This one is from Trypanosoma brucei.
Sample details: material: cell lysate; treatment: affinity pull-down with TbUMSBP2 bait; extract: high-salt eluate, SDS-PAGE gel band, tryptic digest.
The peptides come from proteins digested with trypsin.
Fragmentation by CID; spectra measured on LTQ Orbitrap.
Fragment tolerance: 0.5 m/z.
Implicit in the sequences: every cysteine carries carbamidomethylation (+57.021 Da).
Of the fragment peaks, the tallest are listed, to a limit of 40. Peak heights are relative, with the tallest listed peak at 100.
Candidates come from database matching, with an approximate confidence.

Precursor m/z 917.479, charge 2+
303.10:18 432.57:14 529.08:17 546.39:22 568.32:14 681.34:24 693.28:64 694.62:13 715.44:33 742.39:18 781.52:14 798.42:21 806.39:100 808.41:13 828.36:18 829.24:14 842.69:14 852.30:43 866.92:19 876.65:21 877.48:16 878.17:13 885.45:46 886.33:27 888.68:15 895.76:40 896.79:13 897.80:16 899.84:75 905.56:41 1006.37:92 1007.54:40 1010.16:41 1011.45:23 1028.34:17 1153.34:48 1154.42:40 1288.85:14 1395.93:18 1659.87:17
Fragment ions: y2 +QR (303.10) | y4 +NE (546.39) | y5 +M[+15.9949] (693.28) | y6 +L (806.39) | y7 +V (905.56) | y8 +T (1006.37) | y9 +F (1153.34) | y11 +EL (1395.93) | b5 (568.32) | b6 +L (681.34) | b7 +F (828.36) | b9 +TV (1028.34) | b11 +LM[+15.9949] (1288.85) | b14 +NEQ (1659.87) | y4-NH3 (529.08) | y8 13C (1007.54) | y9 13C (1154.42)
Possible peptides:
1) IPVEELFTVLM[+15.9949]NEQR [confident, 99%]
Modified residues: oxidation on M11
Intensity explained: 52%
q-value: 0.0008
Order not fixed by the main ion series: I1-E4, N12-E13